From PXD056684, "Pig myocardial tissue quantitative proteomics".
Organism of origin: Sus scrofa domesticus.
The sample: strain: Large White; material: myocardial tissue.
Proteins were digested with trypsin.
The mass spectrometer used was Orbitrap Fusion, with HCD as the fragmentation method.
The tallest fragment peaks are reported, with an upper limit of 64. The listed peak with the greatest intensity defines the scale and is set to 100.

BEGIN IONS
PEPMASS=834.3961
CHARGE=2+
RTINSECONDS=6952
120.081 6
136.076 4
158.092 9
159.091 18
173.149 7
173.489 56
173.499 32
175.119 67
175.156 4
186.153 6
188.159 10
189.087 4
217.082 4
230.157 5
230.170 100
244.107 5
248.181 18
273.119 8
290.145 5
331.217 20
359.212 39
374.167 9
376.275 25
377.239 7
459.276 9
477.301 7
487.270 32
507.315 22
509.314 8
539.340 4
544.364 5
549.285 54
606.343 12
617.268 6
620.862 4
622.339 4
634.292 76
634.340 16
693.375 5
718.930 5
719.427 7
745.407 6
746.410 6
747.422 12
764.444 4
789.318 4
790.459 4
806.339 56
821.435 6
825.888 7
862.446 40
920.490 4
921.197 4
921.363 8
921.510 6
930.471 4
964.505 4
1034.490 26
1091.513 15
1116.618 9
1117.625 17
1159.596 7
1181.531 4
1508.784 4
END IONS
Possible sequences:
1. (+229.16)-EQFLDGDGWTDR [0.99]
Elemental formula: C70[13C]4H107N18[15N]O25 | Precursor mass error: -0.8 ppm | Cleavages seen: 9 of 11 | Protein's organism: Sus scrofa | Observed mass: 1666.778 Da | Residues whose order the peaks leave open: G6-D7, W9-T10
Labelled peaks:
imm F: 120.081
y1-NH3: 158.092
imm W: 159.091
y1: 175.119
int TD-CO: 189.087
int TD: 217.082
whole tag: 230.170
int GW: 244.107
y2-NH3: 273.119
y2: 290.145
a1: 331.217
b1: 359.212
y3-NH3: 374.167
a2: 459.276
b2: 487.270
a3: 606.343
y5-NH3: 617.268
y5: 634.292
b3: 634.340
a4: 719.427
b4: 747.422
y7-NH3: 789.318
y7: 806.339
prec-NH3(2+): 825.888
b5: 862.446
y8: 921.363
b7: 1034.490
b8: 1091.513
y10: 1181.531
Probably mixed in: (+229.16)-FGDPVVQADMK(+229.16)/2 at m/z 832.96, with y1 376.275, y2 507.315, b3 549.285, y3 622.339, y4 693.375, b5 745.407, y5 821.435, y8 1116.618